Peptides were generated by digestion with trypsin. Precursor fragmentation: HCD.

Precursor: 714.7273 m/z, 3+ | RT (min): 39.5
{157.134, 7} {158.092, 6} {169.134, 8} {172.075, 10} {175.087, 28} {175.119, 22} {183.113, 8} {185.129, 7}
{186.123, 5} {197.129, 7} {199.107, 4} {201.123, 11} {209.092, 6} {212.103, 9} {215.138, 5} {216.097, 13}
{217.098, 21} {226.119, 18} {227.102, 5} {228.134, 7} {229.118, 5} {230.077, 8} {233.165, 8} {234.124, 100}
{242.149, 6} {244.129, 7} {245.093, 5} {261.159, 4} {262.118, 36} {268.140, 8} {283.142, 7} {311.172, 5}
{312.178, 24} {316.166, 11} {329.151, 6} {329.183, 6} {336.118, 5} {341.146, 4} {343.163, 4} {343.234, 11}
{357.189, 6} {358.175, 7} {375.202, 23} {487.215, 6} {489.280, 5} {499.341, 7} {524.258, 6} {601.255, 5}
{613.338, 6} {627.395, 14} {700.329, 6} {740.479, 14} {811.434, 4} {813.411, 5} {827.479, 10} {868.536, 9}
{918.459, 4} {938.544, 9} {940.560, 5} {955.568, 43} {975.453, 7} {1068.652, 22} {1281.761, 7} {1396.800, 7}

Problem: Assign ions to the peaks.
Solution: 343.23 is y3 +PVK, 627.40 is y5 +QR, 740.48 is y6 +I, 868.54 is y7 +Q, 955.57 is y8 +S, 1068.65 is y9 +I, 1281.76 is y11 +NV, 1396.80 is y12 +D, 262.12 is b2 +NF, 375.20 is b3 +L, 975.45 is b9, 938.54 is y8-NH3, 245.09 is b2-NH3, 357.19 is b3-H2O, 358.18 is b3-NH3, 813.41 is b15-H2O++, 234.12 is a2, 157.13 is int LA-CO, 169.13 is int PV-CO, 183.11 is int IS-H2O, 185.13 is int LA, 197.13 is int PV, 201.12 is int IS, 216.10 is int SQ, 230.08 is int DN, 233.17 is int FL-CO, 242.15 is int QI, 244.13 is int DK, 261.16 is int FL, 311.17 is int ISQ-H2O, 329.18 is int ISQ

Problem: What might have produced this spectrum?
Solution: NFLAGDKDNVISQIQRPVK 99%

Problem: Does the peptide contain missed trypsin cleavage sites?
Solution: The number of missed sites is 1: after K7.